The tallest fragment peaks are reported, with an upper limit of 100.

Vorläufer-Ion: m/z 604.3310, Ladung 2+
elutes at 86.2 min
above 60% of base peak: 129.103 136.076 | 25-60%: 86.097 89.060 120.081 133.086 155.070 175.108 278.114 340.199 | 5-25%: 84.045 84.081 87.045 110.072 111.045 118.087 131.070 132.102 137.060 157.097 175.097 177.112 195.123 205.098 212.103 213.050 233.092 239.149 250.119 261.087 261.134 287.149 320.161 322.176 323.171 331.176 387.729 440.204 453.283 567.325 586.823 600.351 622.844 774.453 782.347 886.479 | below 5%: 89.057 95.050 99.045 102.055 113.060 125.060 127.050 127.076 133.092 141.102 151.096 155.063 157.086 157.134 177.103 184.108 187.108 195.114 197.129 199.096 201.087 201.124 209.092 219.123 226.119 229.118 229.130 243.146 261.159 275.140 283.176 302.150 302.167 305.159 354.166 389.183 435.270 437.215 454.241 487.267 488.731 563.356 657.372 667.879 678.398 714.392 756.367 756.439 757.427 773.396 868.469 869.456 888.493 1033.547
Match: GVYNPNKIFGV
Assignment confidence: very high, 99%
Modified residues: none
Chemical formula: C57H86N14O15
Monoisotopic mass: 1206.6397 Da
Mass error: +6.4 ppm
Explained intensity: 55%
Cleavages seen: 8 of 10
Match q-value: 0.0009
Protein: Malate dehydrogenase, mitochondrial (MDH2, P40926)
Species: Homo sapiens
Residues whose order the peaks leave open: G1-V2, P5-N6
Identified fragments: 136.08 is Imm-Y; 129.10 is a2; 120.08 is Imm-F; 86.10 is Imm-L/I; 175.11 is y2; 340.20 is PNK internal; 278.11 is YN internal; 84.08 is Imm-K-NH3; 774.45 is y7; 453.28 is PNKI internal; 118.09 is y1; 387.73 is y7++; 157.10 is b2; 205.10 is FG internal; 886.48 is b8; 212.10 is NP internal; 600.35 is PNKIF internal; 250.12 is YN-CO internal; 322.18 is y3; 320.16 is b3; 657.37 is PNKIFG internal; 869.46 is b8-NH3; 888.49 is y8; 243.15 is NK internal; 454.24 is NPNK internal; 563.36 is y5; 1033.55 is b9; 773.40 is b7; 756.37 is b7-NH3; 177.10 is FG-CO internal; 757.43 is y7-NH3; 302.15 is b3-H2O; 261.16 is IF internal; 184.11 is NP-CO internal; 868.47 is b8-H2O

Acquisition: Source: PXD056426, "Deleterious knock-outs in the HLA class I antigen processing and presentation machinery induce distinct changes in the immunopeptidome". Taxon: Homo sapiens. Experimental condition: strain: HAP1; material: cultured cells; extract: HLA class I immunopeptides (W6/32 immunoprecipitation). No protease was added before measurement. Acquisition: HCD on Q Exactive HF.